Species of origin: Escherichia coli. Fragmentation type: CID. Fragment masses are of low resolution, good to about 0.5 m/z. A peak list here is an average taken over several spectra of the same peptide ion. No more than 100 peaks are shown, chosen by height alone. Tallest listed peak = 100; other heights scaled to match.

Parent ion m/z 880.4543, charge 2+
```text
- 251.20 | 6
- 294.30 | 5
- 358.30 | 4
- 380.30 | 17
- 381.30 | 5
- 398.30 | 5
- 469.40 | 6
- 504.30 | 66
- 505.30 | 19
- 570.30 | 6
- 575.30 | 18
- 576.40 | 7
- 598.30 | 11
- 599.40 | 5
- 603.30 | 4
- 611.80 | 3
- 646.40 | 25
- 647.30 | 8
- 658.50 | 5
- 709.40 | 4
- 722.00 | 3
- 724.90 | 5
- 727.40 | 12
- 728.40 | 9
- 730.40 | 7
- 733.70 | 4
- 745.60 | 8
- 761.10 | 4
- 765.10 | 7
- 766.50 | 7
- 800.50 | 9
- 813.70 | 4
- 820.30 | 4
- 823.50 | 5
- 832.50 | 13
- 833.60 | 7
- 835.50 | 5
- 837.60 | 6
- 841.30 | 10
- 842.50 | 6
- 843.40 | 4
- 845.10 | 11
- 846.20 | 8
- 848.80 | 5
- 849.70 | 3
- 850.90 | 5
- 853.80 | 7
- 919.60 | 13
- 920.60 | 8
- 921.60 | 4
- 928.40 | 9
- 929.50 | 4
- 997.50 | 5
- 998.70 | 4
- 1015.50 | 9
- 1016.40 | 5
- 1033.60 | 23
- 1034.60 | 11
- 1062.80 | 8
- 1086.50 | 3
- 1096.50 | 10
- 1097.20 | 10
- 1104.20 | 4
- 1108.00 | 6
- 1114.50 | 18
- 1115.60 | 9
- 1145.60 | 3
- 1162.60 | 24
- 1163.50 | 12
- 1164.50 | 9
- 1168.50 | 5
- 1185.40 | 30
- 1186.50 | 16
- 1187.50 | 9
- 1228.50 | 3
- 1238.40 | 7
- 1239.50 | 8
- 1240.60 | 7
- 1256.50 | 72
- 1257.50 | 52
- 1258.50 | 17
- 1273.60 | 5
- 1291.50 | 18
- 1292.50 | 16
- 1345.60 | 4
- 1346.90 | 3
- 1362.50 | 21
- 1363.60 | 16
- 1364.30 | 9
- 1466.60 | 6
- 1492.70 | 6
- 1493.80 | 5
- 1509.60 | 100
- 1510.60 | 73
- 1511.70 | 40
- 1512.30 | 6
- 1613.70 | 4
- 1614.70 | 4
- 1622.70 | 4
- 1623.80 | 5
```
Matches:
  HIFAEENSSVAAPLFK (0.99)
Mods: none | Chemical formula: C81H122N20O24 | Calculated mass: 1758.8941 Da | From protein: Cardiolipin synthase A (clsA, P0A6H8) | Organism: Escherichia coli
Peak annotations:
251.20 b2
294.30 y2
380.30 b3-H2O
381.30 b3-H2O 13C
398.30 b3
469.40 b4
504.30 y4
505.30 y4 13C
570.30 a5
575.30 y5
576.40 y5 13C
598.30 b5
599.40 b5 13C
646.40 y6
647.30 y6 13C
709.40 b6-H2O
727.40 b6
745.60 y7
823.50 b7-H2O
832.50 y8
833.60 y8 13C
841.30 b7
919.60 y9
920.60 y9 13C
928.40 b8
929.50 b8 13C
997.50 b9-H2O
1015.50 b9
1016.40 b9 13C
1033.60 y10
1034.60 y10 13C
1086.50 a10
1096.50 b10-H2O
1114.50 b10
1115.60 b10 13C
1145.60 y11-NH3
1162.60 y11
1163.50 y11 13C
1168.50 b11-NH3
1185.40 b11
1186.50 b11 13C
1239.50 b12-NH3
1240.60 b12-NH3 13C
1256.50 b12
1257.50 b12 13C
1273.60 y12-H2O
1291.50 y12
1292.50 y12 13C
1345.60 y13-NH3
1362.50 y13
1363.60 y13 13C
1466.60 b14
1492.70 y14-NH3
1493.80 y14-NH3 13C
1509.60 y14
1510.60 y14 13C
1613.70 b15
1614.70 b15 13C
1622.70 y15
1623.80 y15 13C